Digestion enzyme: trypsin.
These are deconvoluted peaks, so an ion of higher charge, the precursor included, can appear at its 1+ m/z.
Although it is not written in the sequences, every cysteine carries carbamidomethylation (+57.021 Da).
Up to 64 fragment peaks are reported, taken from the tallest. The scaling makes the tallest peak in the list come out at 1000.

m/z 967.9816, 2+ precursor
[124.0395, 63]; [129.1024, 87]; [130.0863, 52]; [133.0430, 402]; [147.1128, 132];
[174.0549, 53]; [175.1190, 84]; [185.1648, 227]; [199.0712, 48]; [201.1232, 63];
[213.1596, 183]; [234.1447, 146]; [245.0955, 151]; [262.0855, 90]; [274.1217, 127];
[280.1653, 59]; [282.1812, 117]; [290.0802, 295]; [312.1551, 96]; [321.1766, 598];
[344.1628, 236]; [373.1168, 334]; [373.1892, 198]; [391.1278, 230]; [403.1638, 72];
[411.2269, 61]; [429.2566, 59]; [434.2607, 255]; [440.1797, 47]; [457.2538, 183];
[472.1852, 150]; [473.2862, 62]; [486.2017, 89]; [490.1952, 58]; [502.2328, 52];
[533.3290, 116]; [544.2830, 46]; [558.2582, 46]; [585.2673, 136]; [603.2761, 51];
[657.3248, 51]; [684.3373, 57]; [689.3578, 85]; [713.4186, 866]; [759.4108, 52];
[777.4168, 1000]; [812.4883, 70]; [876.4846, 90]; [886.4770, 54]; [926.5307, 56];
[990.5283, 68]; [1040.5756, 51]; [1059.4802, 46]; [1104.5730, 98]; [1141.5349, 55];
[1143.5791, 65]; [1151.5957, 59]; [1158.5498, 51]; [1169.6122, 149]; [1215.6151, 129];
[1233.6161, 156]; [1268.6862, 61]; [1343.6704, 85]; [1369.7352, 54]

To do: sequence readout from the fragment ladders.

The precursor, m/z 967.9816 with charge state 2+, has neutral mass 1933.949 Da.

y ions in order from the C-terminus, measured from water plus a proton (19.018):
y1 147.1128: +128.0950 = K
y2 234.1447: +87.0319 = S
y3 321.1766: +87.0319 = S
y4 434.2607: +113.0841 = L/I
y5 533.3290: +99.0683 = V
y7 777.4168: +244.0878 = a gap (could be D + E, or M(+15.99) + P, in either order)
y8 876.4846: +99.0678 = V
y9 990.5283: +114.0437 = N
y10 1104.5730: +114.0447 = N
y11 1233.6161: +129.0431 = E
Spacing between the final y ion and MH+: 701.34 = a gap, not read here

Starting from a proton (1.007), the b series reads from the N-terminus:
b2 213.1596: +212.1523 = a gap (could be L/I + V, in either order)
b3 373.1892: +160.0296 = C(+57.02)
b4 502.2328: +129.0436 = E
b5 603.2761: +101.0433 = T
b? 1059.4802: +456.2041 = a gap, not read here
b? 1158.5498: +99.0696 = V

Given the precursor mass, the b ion at 603.2761 and the y ion at 1233.6161 break bonds that are 99.07 apart: V

These singly charged ions give only part of the sequence: <212.1523>CETVENNV<244.0878>VLSSK. Mass does not tell L from I, so L stands for either.

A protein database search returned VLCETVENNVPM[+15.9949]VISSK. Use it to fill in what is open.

212.1523 Da is VL, whose residues add up to 212.152.
244.0878 Da is PM[+15.9949], whose residues add up to 244.088.
Peptide mass: 1933.949 Da (calculated).

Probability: 0.99
Peak identities: 129.10 is y1-H2O; 130.09 is y1-NH3; 133.04 is imm(C(cam)); 147.11 is y1; 185.16 is a2; 201.12 is TV internal; 213.16 is b2; 234.14 is y2; 245.10 is PM[+15.9949] internal; 262.09 is CE-CO internal; 274.12 is LC internal; 290.08 is CE internal; 321.18 is y3; 344.16 is VPM[+15.9949] internal; 373.12 is CET-H2O internal; 373.19 is b3; 391.13 is CET internal; 403.16 is LCE internal; 434.26 is y4; 490.20 is CETV internal; 502.23 is b4; 533.33 is y5; 544.28 is PM[+15.9949]VIS internal; 585.27 is b5-H2O; 603.28 is b5; 684.34 is b6-H2O; 713.42 is y7-CH4SO; 759.41 is y7-H2O; 777.42 is y7; 812.49 is y8-CH4SO; 876.48 is y8; 926.53 is y9-CH4SO; 990.53 is y9; 1040.58 is y10-CH4SO; 1059.48 is b9; 1104.57 is y10; 1158.55 is b10; 1169.61 is y11-CH4SO; 1233.62 is y11; 1268.69 is y12-CH4SO; 1369.74 is y13-CH4SO